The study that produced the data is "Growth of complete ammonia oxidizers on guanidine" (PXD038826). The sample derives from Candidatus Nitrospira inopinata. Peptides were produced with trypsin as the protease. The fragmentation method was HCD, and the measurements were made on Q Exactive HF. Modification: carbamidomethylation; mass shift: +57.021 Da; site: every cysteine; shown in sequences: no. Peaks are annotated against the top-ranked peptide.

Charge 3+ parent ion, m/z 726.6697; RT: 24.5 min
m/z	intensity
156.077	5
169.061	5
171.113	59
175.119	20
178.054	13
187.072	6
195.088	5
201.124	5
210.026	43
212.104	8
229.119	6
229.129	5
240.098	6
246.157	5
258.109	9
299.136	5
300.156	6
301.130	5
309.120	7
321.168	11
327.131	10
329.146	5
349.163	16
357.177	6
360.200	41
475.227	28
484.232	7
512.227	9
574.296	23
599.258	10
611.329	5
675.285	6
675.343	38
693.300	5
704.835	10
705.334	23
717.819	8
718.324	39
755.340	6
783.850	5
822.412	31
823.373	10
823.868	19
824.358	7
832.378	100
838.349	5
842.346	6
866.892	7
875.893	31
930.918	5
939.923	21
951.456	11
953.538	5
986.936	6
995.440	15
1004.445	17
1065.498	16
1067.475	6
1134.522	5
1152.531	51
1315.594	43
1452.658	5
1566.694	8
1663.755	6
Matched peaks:
832.378,y15++
171.113,b2
1152.531,y10
1315.594,y11
360.200,y3
718.324,y12-NH3++
675.343,y6
822.412,y7
875.893,y16++
475.227,y4
574.296,y5
939.923,y18++
175.119,y1
823.868,y15-NH3++
1004.445,y19++
1065.498,y9
349.163,int PGGH
995.440,y19-H2O++
951.456,y8
823.373,y15-H2O++
599.258,int PGGHYS
512.227,int PGGHY
258.109,int EGA
717.819,y12-H2O++
1566.694,y14
212.104,int PGG
866.892,y16-H2O++
1663.755,y15
240.098,int EGA-H2O
187.072,int EG
755.340,y13++
357.177,b4
229.119,int VE
300.156,b3
1452.658,y12
329.146,int VDN
195.088,int GH
299.136,int SPGG
783.850,y14++
169.061,int EG-H2O
246.157,y2
201.124,int TV
229.129,y2-NH3
930.918,y18-H2O++
1134.522,y10-H2O
301.130,int HY
Best hit: AVEGASPGGHYSNEFTVDNAR
Assignment confidence: 99%
Alternatives: none found
Modified residues: none | Calculated monoisotopic mass: 2176.9774 Da | Mass error: +4.5 ppm | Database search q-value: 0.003 | Taxon: Candidatus Nitrospira | Measured neutral mass: 2176.987 Da | Cleavage: one end was not made by the enzyme | Residues the ladder does not order: A1-V2